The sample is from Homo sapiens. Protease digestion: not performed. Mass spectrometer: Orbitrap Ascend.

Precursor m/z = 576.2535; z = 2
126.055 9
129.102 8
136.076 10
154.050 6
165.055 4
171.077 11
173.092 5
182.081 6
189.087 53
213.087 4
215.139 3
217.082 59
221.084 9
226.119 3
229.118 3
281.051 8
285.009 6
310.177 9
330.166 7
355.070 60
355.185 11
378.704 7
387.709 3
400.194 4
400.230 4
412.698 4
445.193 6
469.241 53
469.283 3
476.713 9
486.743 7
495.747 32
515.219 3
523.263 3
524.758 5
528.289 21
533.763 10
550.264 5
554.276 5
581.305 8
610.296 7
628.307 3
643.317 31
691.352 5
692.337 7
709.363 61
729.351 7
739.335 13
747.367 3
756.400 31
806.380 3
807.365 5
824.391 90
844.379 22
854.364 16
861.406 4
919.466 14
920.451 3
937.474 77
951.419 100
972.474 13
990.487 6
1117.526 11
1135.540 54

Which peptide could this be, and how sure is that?
1. AEPDESNARY 99%

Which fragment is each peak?
951.419 y8
854.364 y7
739.335 y6
136.076 immonium Y
476.713 b9-H2O^2+
610.296 y5
182.081 y1
173.092 a2
523.263 y4

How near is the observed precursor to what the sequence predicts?
The theoretical m/z is 576.2518, which gives an error of +2.9 ppm.